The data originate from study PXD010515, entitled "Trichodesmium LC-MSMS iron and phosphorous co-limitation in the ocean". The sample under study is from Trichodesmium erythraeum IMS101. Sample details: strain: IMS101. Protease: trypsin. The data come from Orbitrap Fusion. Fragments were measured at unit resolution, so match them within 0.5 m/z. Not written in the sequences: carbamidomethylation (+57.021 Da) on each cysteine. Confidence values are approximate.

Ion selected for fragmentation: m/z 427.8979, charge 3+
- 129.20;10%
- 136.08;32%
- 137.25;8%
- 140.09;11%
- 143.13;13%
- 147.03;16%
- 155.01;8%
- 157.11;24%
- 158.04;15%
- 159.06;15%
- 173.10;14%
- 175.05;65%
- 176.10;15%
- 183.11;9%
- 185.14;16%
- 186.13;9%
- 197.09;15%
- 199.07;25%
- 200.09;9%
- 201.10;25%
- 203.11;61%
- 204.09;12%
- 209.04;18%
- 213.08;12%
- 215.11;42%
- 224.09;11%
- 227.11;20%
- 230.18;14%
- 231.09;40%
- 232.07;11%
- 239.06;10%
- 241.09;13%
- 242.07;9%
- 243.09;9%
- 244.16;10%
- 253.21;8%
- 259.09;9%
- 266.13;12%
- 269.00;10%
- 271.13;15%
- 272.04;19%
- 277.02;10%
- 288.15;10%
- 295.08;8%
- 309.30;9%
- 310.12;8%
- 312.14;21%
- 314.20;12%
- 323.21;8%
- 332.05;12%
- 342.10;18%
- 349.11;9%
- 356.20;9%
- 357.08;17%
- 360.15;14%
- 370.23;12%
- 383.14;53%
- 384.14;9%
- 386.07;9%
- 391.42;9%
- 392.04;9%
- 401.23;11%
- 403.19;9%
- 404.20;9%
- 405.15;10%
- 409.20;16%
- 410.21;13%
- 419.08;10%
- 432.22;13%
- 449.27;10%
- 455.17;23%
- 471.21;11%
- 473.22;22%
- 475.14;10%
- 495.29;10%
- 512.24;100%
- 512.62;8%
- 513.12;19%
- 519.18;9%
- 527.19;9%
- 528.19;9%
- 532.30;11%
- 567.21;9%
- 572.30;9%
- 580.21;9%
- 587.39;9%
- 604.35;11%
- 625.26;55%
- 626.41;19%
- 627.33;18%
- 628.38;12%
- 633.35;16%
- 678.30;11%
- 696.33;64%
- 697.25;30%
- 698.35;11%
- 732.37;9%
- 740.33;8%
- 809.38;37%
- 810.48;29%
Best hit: TEELLALEAHR
Estimated confidence: 99%
Mods: none
Calculated mass: 1280.6725 Da
Error: -0.5 ppm
Cleavages seen: 9 of 10
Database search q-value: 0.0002
From protein: Oxidoreductase-like (Tery_1914, Q114A5)
Taxon: Trichodesmium erythraeum
Peak annotations: y(1) (175.05); a(2) (203.11); b(2)-H2O (213.08); b(2) (231.09); y(2) (312.14); b(3)-H2O (342.10); b(3) (360.15); y(3) (383.14); y(3) 13C (384.14); y(7)^2+ (405.15); b(4)-H2O (455.17); b(4) (473.22); y(4) (512.24); y(5) (625.26); y(5) 13C (626.41); y(6) (696.33); y(6) 13C (697.25); y(7) (809.38)